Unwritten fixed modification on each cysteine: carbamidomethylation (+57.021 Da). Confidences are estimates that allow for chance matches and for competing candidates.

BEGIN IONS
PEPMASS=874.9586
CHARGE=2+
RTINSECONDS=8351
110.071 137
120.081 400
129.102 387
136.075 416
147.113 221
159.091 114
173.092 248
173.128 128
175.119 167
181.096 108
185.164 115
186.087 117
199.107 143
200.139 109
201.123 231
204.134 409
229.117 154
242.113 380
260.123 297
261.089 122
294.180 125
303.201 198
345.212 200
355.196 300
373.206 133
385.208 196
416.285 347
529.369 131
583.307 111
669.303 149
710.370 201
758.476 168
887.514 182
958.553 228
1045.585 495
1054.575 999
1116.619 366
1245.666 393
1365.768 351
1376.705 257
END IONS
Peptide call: TASLMEASAESAAILVGK, 99%
Mods: none | Chemical formula: C74H129N19O27S | Share of listed intensity explained: 59% | Order not fixed by the main ion series: T1-A2, S11-A13
Fragment annotation: y1-18 (129.10); y1 (147.11); b2 (173.09); SL-28 internal (173.13); SL internal (201.12); y2 (204.13); b3-18 (242.11); b3 (260.12); ME internal (261.09); y3 (303.20); a4 (345.21); b4-18 (355.20); b4 (373.21); y4 (416.29); y5 (529.37); y8 (758.48); y9 (887.51); y10 (958.55); y11 (1045.59); y12 (1116.62); y13 (1245.67); y14 (1376.71)

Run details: The sample: organism: microbial mat metagenome (Epsilon- and Gammaproteobacteria); material: filamentous microbial biofilm; setting: shallow-water marine gas vent, about 3 m depth; extract: total protein, Laemmli buffer and urea, in-gel trypsin digest; method: label-free nanoLC-MS/MS, C18, Q Exactive HF, data-dependent acquisition. Digestion was done with trypsin.